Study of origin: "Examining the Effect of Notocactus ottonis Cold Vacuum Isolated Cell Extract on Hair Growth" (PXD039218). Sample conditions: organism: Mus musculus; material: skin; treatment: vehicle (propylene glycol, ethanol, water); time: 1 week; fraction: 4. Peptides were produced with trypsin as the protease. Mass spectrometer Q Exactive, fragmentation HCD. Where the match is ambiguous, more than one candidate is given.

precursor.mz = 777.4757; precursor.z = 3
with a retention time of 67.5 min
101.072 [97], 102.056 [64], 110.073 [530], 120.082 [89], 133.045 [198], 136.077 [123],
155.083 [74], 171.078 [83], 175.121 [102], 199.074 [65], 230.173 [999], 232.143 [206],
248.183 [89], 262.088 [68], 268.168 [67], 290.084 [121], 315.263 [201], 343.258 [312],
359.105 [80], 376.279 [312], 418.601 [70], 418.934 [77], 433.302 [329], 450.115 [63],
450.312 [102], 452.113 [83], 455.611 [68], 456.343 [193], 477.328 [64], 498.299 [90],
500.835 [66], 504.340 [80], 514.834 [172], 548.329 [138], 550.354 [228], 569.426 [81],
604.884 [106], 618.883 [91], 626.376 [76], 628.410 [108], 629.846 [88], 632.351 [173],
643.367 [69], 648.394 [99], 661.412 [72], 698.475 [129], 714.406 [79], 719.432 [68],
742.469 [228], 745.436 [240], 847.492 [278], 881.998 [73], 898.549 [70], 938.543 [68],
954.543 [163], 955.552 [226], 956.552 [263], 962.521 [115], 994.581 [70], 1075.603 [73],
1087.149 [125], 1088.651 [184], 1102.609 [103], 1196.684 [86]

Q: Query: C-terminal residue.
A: K, that is, lysine.

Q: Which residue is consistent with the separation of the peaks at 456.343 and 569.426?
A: It works out to 113.083, which fits leucine or isoleucine (L/I) (residue mass 113.084).

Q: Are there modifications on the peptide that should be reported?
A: The answer is yes: a TMT 6/10/11-plex tag on the N-terminus, a TMT 6/10/11-plex tag on K7 and a TMT 6/10/11-plex tag on K16.

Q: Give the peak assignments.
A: 376.279 is y1 +K(tmt) | 433.302 is y2 +G | 648.394 is y4 +SQ | 719.432 is y5 +A | 847.492 is y7 +GA | 962.521 is y8 +D | 1075.603 is y9 +I | 994.581 is y15²⁺ | 343.258 is b1 +(tmt)-I | 456.343 is b2 +I | 569.426 is b3 +L | 698.475 is b4 +E | 898.549 is b6 +AE | 628.410 is b7²⁺ +K(tmt) | 742.469 is b9²⁺ +ID | 315.263 is a1 | 101.072 is Q immonium | 102.056 is E immonium | 230.173 is intact tag

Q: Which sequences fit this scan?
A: (tmt)-IILEAEK(tmt)IDGAASQGK(tmt)
Confidence: near certain

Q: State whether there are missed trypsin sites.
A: 1: after K7.

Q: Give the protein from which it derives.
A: GTP-binding protein Rheb (Rheb, Q921J2, Mus musculus), residues 163 to 178.

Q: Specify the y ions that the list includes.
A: y1, y2, y4, y5, y7, y8, y9 and y15.

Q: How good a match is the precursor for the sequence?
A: The theoretical value, m/z 777.4681, yields a relative error of +9.7 ppm.